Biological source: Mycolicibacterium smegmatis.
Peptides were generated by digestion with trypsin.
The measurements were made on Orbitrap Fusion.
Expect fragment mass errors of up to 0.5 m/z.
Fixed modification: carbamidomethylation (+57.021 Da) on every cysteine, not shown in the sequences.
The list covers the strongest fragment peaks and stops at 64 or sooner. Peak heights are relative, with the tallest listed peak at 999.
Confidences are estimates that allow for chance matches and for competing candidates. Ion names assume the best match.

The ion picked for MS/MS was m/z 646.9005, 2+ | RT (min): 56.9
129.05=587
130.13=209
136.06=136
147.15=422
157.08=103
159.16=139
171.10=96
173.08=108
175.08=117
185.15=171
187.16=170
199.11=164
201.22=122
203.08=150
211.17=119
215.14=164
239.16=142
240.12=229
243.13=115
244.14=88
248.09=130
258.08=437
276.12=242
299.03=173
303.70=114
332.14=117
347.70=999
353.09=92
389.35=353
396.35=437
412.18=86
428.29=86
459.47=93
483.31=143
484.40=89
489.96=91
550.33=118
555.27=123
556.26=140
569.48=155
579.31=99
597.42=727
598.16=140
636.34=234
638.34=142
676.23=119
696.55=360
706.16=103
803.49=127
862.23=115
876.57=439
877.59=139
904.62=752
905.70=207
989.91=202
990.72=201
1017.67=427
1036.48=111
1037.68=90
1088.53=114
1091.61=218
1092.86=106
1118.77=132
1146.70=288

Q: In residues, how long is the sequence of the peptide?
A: Number of residues: 11.

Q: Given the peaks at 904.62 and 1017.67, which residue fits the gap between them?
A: The residue mass of leucine or isoleucine (L/I) is 113.08, which matches the gap of 113.05.

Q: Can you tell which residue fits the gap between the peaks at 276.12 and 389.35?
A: Taking the difference yields 113.23, in agreement with leucine or isoleucine (L/I), residue mass 113.08.

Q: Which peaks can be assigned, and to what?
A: 129.05: y1-H2O, 147.15: y1, 239.16: b2-NH3, 276.12: y2, 347.70: b6++, 389.35: y3, 396.35: b7++ or y7-H2O++, 579.31: b5-H2O, 597.42: b5, 696.55: y6, 904.62: b8, 905.70: b8 13C, 1017.67: b9, 1037.68: y9, 1118.77: a10, 1146.70: b10

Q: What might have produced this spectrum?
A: VRDLLPPIIEK (very high)

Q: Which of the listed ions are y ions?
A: y1, y2, y3, y6 and y9.

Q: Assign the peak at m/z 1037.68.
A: m/z 1037.68 is assigned as y9, that is, the last 9 residues (DLLPPIIEK), charge 1+.

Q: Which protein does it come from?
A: Phospho-2-dehydro-3-deoxyheptonate aldolase AroG (aroG, A0R033), residues 345 to 355.

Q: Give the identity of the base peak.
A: Ion: b6++. m/z: 347.70. Corresponds to the first 6 residues (VRDLLP), charge 2+.